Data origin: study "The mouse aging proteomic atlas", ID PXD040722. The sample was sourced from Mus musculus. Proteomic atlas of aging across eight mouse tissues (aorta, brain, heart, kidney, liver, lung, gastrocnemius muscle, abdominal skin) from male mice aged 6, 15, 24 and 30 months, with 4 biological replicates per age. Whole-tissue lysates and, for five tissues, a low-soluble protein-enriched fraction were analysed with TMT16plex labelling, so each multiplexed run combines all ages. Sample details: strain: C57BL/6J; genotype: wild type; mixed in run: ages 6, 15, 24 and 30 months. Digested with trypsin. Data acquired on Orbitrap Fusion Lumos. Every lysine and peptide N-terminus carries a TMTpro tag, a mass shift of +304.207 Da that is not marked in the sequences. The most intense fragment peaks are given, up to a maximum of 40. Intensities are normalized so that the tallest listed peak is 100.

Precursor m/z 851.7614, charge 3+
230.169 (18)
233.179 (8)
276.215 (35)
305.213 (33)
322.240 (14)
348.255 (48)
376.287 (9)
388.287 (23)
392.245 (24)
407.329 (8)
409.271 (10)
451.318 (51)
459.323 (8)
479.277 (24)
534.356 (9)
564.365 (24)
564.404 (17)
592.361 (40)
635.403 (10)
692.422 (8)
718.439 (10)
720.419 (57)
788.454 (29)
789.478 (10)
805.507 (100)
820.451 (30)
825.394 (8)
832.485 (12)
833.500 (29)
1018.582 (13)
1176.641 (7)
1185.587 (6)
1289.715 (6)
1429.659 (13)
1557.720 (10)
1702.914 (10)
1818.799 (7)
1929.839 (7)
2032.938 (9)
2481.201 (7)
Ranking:
- SSIQITGALEDQM(+15.99)NQLK + an iron(III) ion in place of three protons (+52.911 Da) (site open): about even, 40%
Fragment assignments: 451.318 (y1), 564.404 (y2), 392.245 (b1), 479.277 (b2), 592.361 (b3), 720.419 (b4), 833.500 (b5), 789.478 (y4-NH3), 564.365 (a3), 692.422 (a4), 805.507 (a5), 305.213 (cleaved tag)